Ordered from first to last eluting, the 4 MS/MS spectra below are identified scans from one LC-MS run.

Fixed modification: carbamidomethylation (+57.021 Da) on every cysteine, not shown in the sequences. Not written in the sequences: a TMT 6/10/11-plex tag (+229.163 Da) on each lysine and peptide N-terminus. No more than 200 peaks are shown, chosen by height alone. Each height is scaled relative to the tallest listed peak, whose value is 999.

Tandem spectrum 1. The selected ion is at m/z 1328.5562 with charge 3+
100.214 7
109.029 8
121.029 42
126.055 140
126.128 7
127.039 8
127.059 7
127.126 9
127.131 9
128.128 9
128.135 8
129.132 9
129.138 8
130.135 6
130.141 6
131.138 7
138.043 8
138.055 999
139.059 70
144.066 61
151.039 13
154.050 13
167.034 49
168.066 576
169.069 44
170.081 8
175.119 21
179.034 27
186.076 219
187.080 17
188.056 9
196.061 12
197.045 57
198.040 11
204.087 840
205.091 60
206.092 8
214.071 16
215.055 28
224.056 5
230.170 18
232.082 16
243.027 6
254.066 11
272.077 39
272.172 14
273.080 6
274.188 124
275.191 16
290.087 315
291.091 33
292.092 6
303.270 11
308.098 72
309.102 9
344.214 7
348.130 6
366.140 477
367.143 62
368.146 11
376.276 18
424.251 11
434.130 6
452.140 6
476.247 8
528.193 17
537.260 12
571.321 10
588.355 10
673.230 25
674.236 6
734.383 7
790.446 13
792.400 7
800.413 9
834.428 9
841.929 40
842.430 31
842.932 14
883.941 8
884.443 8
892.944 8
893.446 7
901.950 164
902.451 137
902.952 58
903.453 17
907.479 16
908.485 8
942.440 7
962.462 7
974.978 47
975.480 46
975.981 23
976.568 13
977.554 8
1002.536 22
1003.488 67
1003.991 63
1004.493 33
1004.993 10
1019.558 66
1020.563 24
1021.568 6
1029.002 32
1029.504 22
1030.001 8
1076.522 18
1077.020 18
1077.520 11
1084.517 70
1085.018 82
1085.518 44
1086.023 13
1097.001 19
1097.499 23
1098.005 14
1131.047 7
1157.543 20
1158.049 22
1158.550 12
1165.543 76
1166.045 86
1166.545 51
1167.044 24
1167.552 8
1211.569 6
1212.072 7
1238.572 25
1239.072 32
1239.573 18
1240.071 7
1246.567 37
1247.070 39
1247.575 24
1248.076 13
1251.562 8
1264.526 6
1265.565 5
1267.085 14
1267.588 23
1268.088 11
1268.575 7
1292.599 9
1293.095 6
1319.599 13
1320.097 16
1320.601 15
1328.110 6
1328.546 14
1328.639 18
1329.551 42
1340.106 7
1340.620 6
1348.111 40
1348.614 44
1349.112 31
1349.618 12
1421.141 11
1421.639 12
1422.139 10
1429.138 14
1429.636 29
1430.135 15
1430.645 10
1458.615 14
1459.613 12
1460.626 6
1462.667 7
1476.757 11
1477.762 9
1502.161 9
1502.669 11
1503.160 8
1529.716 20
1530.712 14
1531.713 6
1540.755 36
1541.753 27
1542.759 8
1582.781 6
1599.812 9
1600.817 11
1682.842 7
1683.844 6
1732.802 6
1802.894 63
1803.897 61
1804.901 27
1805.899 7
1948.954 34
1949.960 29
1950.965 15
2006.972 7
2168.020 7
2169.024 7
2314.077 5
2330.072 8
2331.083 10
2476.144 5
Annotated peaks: 126.128: reporter, 127.126: reporter, 127.131: reporter, 128.128: reporter, 128.135: reporter, 129.132: reporter, 129.138: reporter, 130.135: reporter, 130.141: reporter, 131.138: reporter, 138.055: HexNAc fragment, 139.059: HexNAc fragment isotope, 144.066: HexNAc fragment, 168.066: HexNAc-2H2O, 169.069: HexNAc-2H2O isotope, 175.119: y1, 186.076: HexNAc-H2O, 187.080: HexNAc-H2O isotope, 204.087: HexNAc, 205.091: HexNAc isotope, 206.092: HexNAc 2nd isotope, 230.170: cleaved tag, 274.188: y2, 275.191: y2 isotope, 290.087: NeuGc-H2O, 291.091: NeuGc-H2O isotope, 292.092: NeuGc-H2O 2nd isotope, 308.098: NeuGc, 309.102: NeuGc isotope, 366.140: HexHexNAc, 367.143: HexHexNAc isotope, 368.146: HexHexNAc 2nd isotope, 424.251: b2, 528.193: Hex2HexNAc, 571.321: b3, 901.950: Y1++, 902.451: Y1++ isotope, 902.952: Y1++ 2nd isotope, 903.453: Y1++ 3rd isotope, 974.978: Y1+Fuc++, 975.480: Y1+Fuc++ isotope, 975.981: Y1+Fuc++ 2nd isotope, 1003.488: Y2++, 1003.991: Y2++ isotope, 1004.493: Y2++ 2nd isotope, 1004.993: Y2++ 3rd isotope, 1076.522: Y2+Fuc++, 1077.020: Y2+Fuc++ isotope, 1077.520: Y2+Fuc++ 2nd isotope, 1084.517: Y3++, 1085.018: Y3++ isotope, 1085.518: Y3++ 2nd isotope, 1086.023: Y3++ 3rd isotope, 1165.543: Y4++, 1166.045: Y4++ isotope, 1166.545: Y4++ 2nd isotope, 1167.044: Y4++ 3rd isotope, 1246.567: Y5++, 1247.070: Y5++ isotope, 1247.575: Y5++ 2nd isotope, 1248.076: Y5++ 3rd isotope, 1802.894: Y1, 1803.897: Y1 isotope, 1804.901: Y1 2nd isotope, 1805.899: Y1 3rd isotope, 1948.954: Y1+Fuc, 1949.960: Y1+Fuc isotope, 1950.965: Y1+Fuc 2nd isotope
Best hit: GHFYYN[+2382.8202]ISDVR with an M+1 precursor 0.90
Calculated monoisotopic mass: 3981.6246 Da; Explained intensity: 74%; Species: Mus musculus

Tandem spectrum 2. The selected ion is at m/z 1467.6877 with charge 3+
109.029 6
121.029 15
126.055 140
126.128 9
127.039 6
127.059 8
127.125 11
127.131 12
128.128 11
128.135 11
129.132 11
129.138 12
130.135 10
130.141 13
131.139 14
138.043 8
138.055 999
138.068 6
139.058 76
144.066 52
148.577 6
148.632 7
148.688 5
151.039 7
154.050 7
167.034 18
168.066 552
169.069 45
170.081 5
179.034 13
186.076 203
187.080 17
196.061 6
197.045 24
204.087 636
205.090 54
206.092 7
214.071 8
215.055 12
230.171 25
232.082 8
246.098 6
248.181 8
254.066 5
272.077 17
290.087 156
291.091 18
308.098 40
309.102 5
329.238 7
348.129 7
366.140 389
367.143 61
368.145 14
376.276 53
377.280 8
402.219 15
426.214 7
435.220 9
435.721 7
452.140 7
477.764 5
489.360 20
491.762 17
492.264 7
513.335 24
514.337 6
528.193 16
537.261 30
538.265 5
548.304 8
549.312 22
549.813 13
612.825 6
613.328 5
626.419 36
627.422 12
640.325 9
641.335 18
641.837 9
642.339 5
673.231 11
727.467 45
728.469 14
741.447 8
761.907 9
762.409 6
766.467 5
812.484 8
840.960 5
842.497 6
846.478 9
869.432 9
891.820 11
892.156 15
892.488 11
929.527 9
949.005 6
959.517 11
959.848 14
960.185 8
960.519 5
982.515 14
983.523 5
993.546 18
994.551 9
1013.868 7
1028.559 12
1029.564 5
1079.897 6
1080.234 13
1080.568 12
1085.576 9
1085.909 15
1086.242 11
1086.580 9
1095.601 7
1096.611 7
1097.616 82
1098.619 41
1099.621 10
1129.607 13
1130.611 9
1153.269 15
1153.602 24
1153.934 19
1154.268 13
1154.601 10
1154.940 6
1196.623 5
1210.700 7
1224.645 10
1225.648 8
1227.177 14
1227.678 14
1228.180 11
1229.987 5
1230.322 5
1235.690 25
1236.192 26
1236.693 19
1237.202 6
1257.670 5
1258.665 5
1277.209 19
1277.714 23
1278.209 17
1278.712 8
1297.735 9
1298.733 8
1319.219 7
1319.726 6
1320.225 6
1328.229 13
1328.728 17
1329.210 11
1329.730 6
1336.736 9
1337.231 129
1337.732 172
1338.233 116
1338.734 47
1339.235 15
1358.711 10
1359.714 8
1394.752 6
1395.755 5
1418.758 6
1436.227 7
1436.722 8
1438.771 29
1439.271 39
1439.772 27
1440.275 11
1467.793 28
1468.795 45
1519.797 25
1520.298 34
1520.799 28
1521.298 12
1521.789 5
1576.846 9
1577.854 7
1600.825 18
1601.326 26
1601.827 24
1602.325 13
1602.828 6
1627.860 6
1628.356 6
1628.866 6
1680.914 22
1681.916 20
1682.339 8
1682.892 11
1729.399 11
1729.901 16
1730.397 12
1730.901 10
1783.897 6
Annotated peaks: 126.128: reporter, 127.125: reporter, 127.131: reporter, 128.128: reporter, 128.135: reporter, 129.132: reporter, 129.138: reporter, 130.135: reporter, 130.141: reporter, 131.139: reporter, 138.055: HexNAc fragment, 139.058: HexNAc fragment isotope, 144.066: HexNAc fragment, 168.066: HexNAc-2H2O, 169.069: HexNAc-2H2O isotope, 186.076: HexNAc-H2O, 187.080: HexNAc-H2O isotope, 204.087: HexNAc, 205.090: HexNAc isotope, 206.092: HexNAc 2nd isotope, 230.171: cleaved tag, 290.087: NeuGc-H2O, 291.091: NeuGc-H2O isotope, 308.098: NeuGc, 309.102: NeuGc isotope, 366.140: HexHexNAc, 367.143: HexHexNAc isotope, 368.145: HexHexNAc 2nd isotope, 376.276: y1, 377.280: y1 isotope, 489.360: y2, 528.193: Hex2HexNAc, 549.312: y8++, 549.813: y8++ isotope, 626.419: y3, 627.422: y3 isotope, 727.467: y4, 728.469: y4 isotope, 891.820: Y1+++, 892.156: Y1+++ isotope, 892.488: Y1+++ 2nd isotope, 959.517: Y2+++, 959.848: Y2+++ isotope, 960.185: Y2+++ 2nd isotope, 960.519: Y2+++ 3rd isotope, 982.515: b17-H2O++, 1028.559: b8-NH3, 1029.564: b8-NH3 isotope, 1097.616: y8, 1098.619: y8 isotope, 1099.621: y8 2nd isotope, 1235.690: Y0++, 1236.192: Y0++ isotope, 1236.693: Y0++ 2nd isotope, 1237.202: Y0++ 3rd isotope, 1337.231: Y1++, 1337.732: Y1++ isotope, 1338.233: Y1++ 2nd isotope, 1338.734: Y1++ 3rd isotope, 1438.771: Y2++, 1439.271: Y2++ isotope, 1439.772: Y2++ 2nd isotope, 1440.275: Y2++ 3rd isotope, 1519.797: Y3++, 1520.298: Y3++ isotope, 1520.799: Y3++ 2nd isotope, 1521.298: Y3++ 3rd isotope, 1600.825: Y4++, 1601.326: Y4++ isotope, 1601.827: Y4++ 2nd isotope, 1602.325: Y4++ 3rd isotope, 1680.914: y14, 1681.916: y14 isotope
Best hit: VN[+1929.6719]LSFPSAQSLPASDTHLK with an M+1 precursor 0.90
Calculated monoisotopic mass: 4399.0353 Da; Explained intensity: 78%; Species: Mus musculus

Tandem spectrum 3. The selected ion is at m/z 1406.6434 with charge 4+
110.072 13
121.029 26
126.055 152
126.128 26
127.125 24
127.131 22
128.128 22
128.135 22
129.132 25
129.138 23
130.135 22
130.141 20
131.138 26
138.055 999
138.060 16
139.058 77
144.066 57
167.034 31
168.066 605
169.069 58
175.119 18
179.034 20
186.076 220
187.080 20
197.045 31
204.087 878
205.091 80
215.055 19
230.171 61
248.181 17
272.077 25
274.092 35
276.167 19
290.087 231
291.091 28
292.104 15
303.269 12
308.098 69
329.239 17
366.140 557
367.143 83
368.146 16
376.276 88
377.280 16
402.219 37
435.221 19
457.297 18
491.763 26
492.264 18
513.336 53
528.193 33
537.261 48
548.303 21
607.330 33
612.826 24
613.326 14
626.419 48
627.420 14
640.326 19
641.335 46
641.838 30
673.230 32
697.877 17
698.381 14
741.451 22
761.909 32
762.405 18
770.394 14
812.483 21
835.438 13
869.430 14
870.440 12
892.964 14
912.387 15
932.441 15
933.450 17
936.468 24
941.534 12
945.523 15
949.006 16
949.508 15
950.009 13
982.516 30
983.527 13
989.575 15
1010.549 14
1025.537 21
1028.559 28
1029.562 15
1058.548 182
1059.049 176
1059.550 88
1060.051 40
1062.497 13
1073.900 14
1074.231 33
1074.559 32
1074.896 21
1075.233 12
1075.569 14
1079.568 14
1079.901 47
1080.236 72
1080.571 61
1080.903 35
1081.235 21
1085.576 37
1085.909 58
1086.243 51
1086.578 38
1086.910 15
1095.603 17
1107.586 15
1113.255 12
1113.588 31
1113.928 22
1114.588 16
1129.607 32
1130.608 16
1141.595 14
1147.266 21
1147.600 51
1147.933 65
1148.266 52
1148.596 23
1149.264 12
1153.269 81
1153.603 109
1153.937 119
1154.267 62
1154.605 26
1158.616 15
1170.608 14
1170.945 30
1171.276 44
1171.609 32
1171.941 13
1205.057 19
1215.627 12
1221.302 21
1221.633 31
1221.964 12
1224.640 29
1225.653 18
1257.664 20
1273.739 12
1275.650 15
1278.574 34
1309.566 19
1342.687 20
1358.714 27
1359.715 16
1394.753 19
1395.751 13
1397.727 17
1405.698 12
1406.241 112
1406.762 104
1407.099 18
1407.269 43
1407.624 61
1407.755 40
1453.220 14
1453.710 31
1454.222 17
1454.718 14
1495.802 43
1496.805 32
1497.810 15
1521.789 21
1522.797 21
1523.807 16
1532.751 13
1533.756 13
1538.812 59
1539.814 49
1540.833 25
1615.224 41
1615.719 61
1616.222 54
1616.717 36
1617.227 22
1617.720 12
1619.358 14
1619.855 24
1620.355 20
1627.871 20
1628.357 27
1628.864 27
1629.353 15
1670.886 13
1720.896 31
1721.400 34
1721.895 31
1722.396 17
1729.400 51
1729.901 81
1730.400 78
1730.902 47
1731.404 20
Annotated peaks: 110.072: immonium H, 126.128: reporter, 127.125: reporter, 127.131: reporter, 128.128: reporter, 128.135: reporter, 129.132: reporter, 129.138: reporter, 130.135: reporter, 130.141: reporter, 131.138: reporter, 138.055: HexNAc fragment, 139.058: HexNAc fragment isotope, 144.066: HexNAc fragment, 168.066: HexNAc-2H2O, 169.069: HexNAc-2H2O isotope, 186.076: HexNAc-H2O, 187.080: HexNAc-H2O isotope, 204.087: HexNAc, 205.091: HexNAc isotope, 230.171: cleaved tag, 274.092: NeuAc-H2O, 292.104: NeuAc, 366.140: HexHexNAc, 367.143: HexHexNAc isotope, 368.146: HexHexNAc 2nd isotope, 376.276: y1, 377.280: y1 isotope, 402.219: b2, 435.221: b6++, 491.763: b7++, 492.264: b7++ isotope, 513.336: y2, 528.193: Hex2HexNAc, 548.303: b8++, 612.826: b9++, 613.326: b9++ isotope, 626.419: y3, 627.420: y3 isotope, 640.326: b4, 641.335: b10++, 641.838: b10++ isotope, 697.877: b11++, 698.381: b11++ isotope, 741.451: y4, 761.909: b12++, 762.405: b12++ isotope, 812.483: y5, 835.438: b13++, 869.430: b6, 870.440: b6 isotope, 941.534: y6, 949.006: b15++, 949.508: b15++ isotope, 950.009: b15++ 2nd isotope, 982.516: b7, 983.527: b7 isotope, 1010.549: y7-H2O, 1028.559: y7, 1029.562: y7 isotope, 1085.576: Y0+++, 1085.909: Y0+++ isotope, 1086.243: Y0+++ 2nd isotope, 1086.578: Y0+++ 3rd isotope, 1095.603: b8, 1129.607: y8, 1130.608: y8 isotope, 1153.269: Y1+++, 1153.603: Y1+++ isotope, 1153.937: Y1+++ 2nd isotope, 1154.267: Y1+++ 3rd isotope, 1224.640: b9, 1225.653: b9 isotope, 1257.664: y9, 1358.714: y10, 1359.715: y10 isotope, 1394.753: b11, 1395.751: b11 isotope, 1627.871: Y0++, 1729.400: Y1++, 1729.901: Y1++ isotope, 1730.400: Y1++ 2nd isotope, 1730.902: Y1++ 3rd isotope
Best hit: GDTHTQILEGLQFNLTQTSEADIHK plus an N-glycan near 2368 Da; its composition is open, taking the precursor as the M+1 isotope peak 0.90

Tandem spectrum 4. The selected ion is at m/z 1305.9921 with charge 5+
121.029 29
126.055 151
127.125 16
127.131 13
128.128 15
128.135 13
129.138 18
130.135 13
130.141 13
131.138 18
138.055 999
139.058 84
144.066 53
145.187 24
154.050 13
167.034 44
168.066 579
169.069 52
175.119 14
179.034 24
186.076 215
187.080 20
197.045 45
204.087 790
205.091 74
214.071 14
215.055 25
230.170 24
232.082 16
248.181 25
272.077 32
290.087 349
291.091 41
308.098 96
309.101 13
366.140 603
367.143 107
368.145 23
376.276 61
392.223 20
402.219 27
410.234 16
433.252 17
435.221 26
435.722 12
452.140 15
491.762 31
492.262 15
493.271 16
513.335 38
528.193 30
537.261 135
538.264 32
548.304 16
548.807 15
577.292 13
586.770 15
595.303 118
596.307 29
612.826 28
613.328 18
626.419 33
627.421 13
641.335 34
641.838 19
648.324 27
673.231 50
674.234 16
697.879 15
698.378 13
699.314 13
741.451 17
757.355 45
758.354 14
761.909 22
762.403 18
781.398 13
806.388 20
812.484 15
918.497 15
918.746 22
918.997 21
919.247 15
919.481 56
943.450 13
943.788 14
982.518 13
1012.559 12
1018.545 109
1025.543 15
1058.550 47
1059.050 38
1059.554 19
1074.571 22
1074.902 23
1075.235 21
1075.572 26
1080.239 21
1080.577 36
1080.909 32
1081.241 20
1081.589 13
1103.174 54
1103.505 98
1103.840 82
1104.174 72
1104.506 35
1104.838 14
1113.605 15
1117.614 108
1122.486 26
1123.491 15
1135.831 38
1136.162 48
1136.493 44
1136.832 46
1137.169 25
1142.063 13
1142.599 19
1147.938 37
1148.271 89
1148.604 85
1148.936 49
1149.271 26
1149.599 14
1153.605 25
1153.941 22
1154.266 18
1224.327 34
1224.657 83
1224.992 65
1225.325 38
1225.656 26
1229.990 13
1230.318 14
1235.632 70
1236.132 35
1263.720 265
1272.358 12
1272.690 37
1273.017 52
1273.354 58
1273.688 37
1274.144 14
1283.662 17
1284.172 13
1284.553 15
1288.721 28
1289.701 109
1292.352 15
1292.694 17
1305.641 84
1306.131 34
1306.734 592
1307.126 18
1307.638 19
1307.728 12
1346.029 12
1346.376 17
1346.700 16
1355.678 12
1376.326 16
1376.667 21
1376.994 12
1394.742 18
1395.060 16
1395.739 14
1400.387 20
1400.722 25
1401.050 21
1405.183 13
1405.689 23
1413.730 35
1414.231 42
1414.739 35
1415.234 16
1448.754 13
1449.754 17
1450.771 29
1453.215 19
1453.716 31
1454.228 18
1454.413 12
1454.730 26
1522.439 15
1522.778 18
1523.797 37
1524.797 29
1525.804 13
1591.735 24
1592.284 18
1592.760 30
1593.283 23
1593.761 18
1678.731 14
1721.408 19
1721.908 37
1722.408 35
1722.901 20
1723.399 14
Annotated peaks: 127.125: reporter, 127.131: reporter, 128.128: reporter, 128.135: reporter, 129.138: reporter, 130.135: reporter, 130.141: reporter, 131.138: reporter, 138.055: HexNAc fragment, 139.058: HexNAc fragment isotope, 144.066: HexNAc fragment, 168.066: HexNAc-2H2O, 169.069: HexNAc-2H2O isotope, 186.076: HexNAc-H2O, 187.080: HexNAc-H2O isotope, 204.087: HexNAc, 205.091: HexNAc isotope, 230.170: cleaved tag, 366.140: HexHexNAc, 367.143: HexHexNAc isotope, 368.145: HexHexNAc 2nd isotope, 376.276: y1, 402.219: b2, 435.221: b6++, 435.722: b6++ isotope, 491.762: b7++, 492.262: b7++ isotope, 513.335: y2, 528.193: Hex2HexNAc, 548.304: b8++, 548.807: b8++ isotope, 612.826: b9++, 613.328: b9++ isotope, 626.419: y3, 627.421: y3 isotope, 641.335: b10++, 641.838: b10++ isotope, 697.879: b11++, 698.378: b11++ isotope, 741.451: y4, 761.909: b12++, 812.484: y5, 982.518: b7, 1080.239: Y0+++, 1080.577: Y0+++ isotope, 1080.909: Y0+++ 2nd isotope, 1081.241: Y0+++ 3rd isotope, 1113.605: y8, 1147.938: Y1+++, 1148.271: Y1+++ isotope, 1148.604: Y1+++ 2nd isotope, 1148.936: Y1+++ 3rd isotope, 1394.742: b11, 1395.739: b11 isotope, 1721.408: Y1++, 1721.908: Y1++ isotope, 1722.408: Y1++ 2nd isotope, 1722.901: Y1++ 3rd isotope
Best hit: GDTHTQILEGLQFNLTQTAEADIHK with an N-glycan of about 3285 Da, composition not settled, taking the precursor as the M+2 isotope peak 0.90

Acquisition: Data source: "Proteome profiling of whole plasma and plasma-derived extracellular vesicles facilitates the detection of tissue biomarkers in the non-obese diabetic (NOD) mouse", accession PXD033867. The sample was obtained from Mus musculus. Sample conditions: strain: NOD; fraction: HiRIEF fraction 02. The enzyme used for digestion was trypsin. Measured on Q Exactive HF (HCD).